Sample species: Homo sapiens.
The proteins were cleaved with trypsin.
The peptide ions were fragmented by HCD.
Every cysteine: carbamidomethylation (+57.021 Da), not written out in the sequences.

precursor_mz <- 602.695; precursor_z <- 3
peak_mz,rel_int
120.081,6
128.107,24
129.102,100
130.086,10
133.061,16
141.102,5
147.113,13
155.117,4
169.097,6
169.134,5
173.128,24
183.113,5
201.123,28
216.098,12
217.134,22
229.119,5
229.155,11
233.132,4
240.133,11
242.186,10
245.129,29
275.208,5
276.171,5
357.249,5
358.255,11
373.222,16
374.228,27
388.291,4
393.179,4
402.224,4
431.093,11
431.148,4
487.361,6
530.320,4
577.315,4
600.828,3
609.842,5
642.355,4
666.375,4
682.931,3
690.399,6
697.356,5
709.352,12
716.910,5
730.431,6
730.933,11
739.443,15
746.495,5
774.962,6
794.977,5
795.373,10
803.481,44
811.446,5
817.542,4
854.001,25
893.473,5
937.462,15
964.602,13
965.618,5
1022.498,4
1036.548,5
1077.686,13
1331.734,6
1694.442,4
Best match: VTGANTGKIFAMKVLKK
Chance of being right: 99%
Formula: C82H144N22O21S; Calculated monoisotopic mass: 1805.0597 Da; Backbone bonds with an ion: 11 of 16; Protein's organism: Homo sapiens; Neutral mass: 1805.063 Da; Order not fixed by the main ion series: N5-K8, F10-A11, M12-K13
Fragment assignments: 120.081 -> imm. F | 129.102 -> y1-H2O+ | 130.086 -> y1-NH3+ | 147.113 -> y1+ | 173.128 -> a2+ | 183.113 -> b2-H2O+ | 201.123 -> b2+ | 240.133 -> b3-H2O+ | 275.208 -> y2+ | 388.291 -> y3+ | 487.361 -> y4+ | 730.933 -> y13-NH3++ | 739.443 -> y13++ | 746.495 -> y6+ | 774.962 -> y14++ | 803.481 -> y15++ | 854.001 -> y16++ | 964.602 -> y8+ | 1077.686 -> y9+